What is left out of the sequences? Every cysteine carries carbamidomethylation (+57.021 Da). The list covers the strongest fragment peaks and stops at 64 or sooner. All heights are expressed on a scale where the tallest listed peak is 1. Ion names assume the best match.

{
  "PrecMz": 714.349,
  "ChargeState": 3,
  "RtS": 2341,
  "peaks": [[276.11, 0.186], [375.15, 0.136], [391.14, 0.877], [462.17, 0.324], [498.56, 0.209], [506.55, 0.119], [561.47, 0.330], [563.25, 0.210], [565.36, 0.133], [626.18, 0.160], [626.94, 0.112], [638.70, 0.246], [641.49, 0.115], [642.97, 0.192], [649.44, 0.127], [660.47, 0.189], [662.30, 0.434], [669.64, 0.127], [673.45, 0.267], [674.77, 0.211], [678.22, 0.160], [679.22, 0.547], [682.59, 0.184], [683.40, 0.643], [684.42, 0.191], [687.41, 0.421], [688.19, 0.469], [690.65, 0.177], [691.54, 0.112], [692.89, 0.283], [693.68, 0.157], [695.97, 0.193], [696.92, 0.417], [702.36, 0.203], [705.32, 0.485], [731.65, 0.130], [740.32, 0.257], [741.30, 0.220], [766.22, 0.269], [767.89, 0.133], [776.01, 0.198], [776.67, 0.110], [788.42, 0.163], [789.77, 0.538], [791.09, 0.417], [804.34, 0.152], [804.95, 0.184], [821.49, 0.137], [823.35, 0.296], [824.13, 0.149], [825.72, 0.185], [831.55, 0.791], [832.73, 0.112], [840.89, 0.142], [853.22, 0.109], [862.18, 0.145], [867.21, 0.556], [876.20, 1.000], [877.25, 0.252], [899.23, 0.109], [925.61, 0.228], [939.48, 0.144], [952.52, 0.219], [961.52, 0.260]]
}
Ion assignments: 276.11 y2 +EK, 462.17 y4 +AD, 626.18 y11^2, 789.77 y14^2 +VDL, 925.61 y17^2 +VTA, 563.25 b6, 791.09 b15^2, 831.55 b16-18^2, 391.14 y3 or b4, 662.30 y6 or b7, 740.32 y13^2 or b14^2, 876.20 y16^2 or b17^2
Assignment: GYAVTAVDLSEEMLTVADEK - 99%
Elemental formula: C92H149N21O35S; Theoretical neutral mass: 2140.0246 Da; Matched intensity: 32%; Bonds covered: 6 of 19; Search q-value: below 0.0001; Residues the ladder does not order: G1-A3, V4-A6, V7-L9, S10-T15, A17-D18, E19-K20

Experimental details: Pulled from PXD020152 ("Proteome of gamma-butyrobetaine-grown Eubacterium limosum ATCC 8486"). The sample derives from Eubacterium limosum. Recorded for this sample: strain: ATCC 8486; genome: CP019962.1; material: cells; treatment: gamma-butyrobetaine as growth substrate; dose: 50 mM; medium: defined anaerobic low salt medium. The protein sample was treated with trypsin for digestion. The mass spectrometer was Orbitrap Fusion. Low-resolution MS/MS; allow 0.5 m/z on fragment masses.